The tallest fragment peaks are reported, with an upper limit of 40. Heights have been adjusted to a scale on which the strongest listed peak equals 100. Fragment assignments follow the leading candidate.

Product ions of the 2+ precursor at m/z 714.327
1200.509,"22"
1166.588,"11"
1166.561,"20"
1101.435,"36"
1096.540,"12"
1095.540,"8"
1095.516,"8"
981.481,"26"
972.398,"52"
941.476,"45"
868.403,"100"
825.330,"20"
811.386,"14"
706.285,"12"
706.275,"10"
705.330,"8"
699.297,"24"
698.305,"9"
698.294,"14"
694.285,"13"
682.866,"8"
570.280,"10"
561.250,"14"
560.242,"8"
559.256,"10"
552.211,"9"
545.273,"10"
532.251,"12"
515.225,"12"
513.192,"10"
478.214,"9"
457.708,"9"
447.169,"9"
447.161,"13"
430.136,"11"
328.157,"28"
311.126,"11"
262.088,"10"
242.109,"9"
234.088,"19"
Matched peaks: y8 = 868.403 | y9 = 981.481 | y11 = 1166.561 | a2 = 234.088 | y6 = 698.294 | y7 = 811.386 | a5 = 532.251 | b4-NH3 = 430.136 | b2 = 262.088 | b4 = 447.169 | b5 = 560.242 | y10 = 1095.540 | prec-H2O++ = 705.330
Match: TC[Carbamidomethyl]ANLGIDEGYSK - 99%
PTMs: carbamidomethylation on C2
Chemical formula: C59H94N16O23S
Intensity explained: 37%
Bonds covered: 6 of 12
From protein: Glutamate dehydrogenase (NEF87_004430, A0ABY6HX83)
Protein positions: 15-27
Precursor neutral mass: 1426.639 Da
Order taken from the database: T1-C2, D8-K13

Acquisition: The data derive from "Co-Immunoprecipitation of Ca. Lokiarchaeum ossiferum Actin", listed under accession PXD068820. Taxon: Candidatus Lokiarchaeum ossiferum. Recorded for this sample: material: formaldehyde-crosslinked cell lysate; treatment: IgG beads (control); extract: immunoprecipitation, on-bead digest. enzyme=trypsin. The instrument in this experiment was timsTOF HT.